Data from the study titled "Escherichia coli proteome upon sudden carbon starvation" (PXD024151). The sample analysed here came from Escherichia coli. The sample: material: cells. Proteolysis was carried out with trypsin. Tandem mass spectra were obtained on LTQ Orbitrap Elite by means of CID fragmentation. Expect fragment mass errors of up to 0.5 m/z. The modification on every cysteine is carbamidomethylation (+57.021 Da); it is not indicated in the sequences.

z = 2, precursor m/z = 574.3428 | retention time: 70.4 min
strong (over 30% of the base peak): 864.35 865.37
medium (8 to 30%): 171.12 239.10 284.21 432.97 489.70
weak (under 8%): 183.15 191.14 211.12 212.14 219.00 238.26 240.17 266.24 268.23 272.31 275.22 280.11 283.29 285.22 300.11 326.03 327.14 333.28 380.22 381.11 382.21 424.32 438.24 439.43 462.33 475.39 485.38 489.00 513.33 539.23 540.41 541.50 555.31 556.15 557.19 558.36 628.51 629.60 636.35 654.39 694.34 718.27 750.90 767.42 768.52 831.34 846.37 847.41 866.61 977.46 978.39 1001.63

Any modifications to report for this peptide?
No, there is none to report.

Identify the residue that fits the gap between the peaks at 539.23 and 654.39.
Taking the difference yields 115.16, in agreement with aspartate (D), residue mass 115.03.

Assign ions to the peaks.
y_2 +KK = 275.22, y_4 +TY = 539.23, y_5 +D = 654.39, y_6 +I = 767.42, y_7 +P = 864.35, y_7^2+ = 432.97, y_8 +L = 977.46, y_8^2+ = 489.70, b_2 +GI = 171.12, b_3 +L = 284.21, b_4 +P = 381.11, y_7-H2O = 846.37, b_3-H2O = 266.24, y_4 isotope = 540.41, y_6 isotope = 768.52, y_7 isotope = 865.37, y_8 isotope = 978.39

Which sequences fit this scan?
1. GILPIDTYKK (99%)

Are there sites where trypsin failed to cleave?
n = 1; after K9.

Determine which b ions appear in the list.
b2, b3 and b4.

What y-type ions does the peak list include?
y2, y4, y5, y6, y7 and y8.

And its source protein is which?
Ribonucleoside-diphosphate reductase 1 subunit alpha (nrdA, P00452), residues 576 to 585.